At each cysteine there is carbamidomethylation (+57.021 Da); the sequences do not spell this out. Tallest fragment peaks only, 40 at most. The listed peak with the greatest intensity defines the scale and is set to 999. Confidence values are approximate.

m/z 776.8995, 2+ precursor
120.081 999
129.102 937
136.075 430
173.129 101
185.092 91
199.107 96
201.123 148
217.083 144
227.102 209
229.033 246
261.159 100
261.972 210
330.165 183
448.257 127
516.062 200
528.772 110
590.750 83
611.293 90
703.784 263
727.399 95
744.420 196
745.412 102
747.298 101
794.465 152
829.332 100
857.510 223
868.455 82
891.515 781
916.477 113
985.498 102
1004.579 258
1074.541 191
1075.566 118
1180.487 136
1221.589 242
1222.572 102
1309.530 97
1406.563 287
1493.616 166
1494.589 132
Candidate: KTFAPEEISAM[Oxidation]VLT (0.90)
PTMs: oxidation on M11
Chemical formula: C69H113N15O23S
Precursor error: -0.6 ppm
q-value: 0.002
Protein: Endoplasmic reticulum chaperone BiP (HSPA5, P11021)
Protein positions: 138-151
Taxon: Homo sapiens
Neutral mass: 1551.784 Da
Order taken from the database: K1-A4, P5-I8, S9-A10, V12-T14
Fragment matches:
120.081 999 imm(F)
129.102 937 ?
136.075 430 ?
173.129 101 ?
185.092 91 ?
199.107 96 ?
201.123 148 ?
217.083 144 ?
227.102 209 ?
229.033 246 ?
261.159 100 ?
261.972 210 ?
330.165 183 int. EIS
448.257 127 b4+
516.062 200 ?
528.772 110 b10-H2O++
590.750 83 ?
611.293 90 b11++
703.784 263 ?
727.399 95 ?
744.420 196 ?
745.412 102 ?
747.298 101 ?
794.465 152 ?
829.332 100 ?
857.510 223 ?
868.455 82 ?
891.515 781 ?
916.477 113 b8+
985.498 102 b9-H2O+
1004.579 258 ?
1074.541 191 b10+
1075.566 118 ?
1180.487 136 ?
1221.589 242 b11+
1222.572 102 ?
1309.530 97 ?
1406.563 287 ?
1493.616 166 ?
1494.589 132 ?

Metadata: The analysed material came from Homo sapiens. The sample: material: frontal cortex; clinical group: Alzheimer's disease. Protein cleavage by Lys-N. The fragmentation method was HCD, and the measurements were made on Orbitrap Eclipse.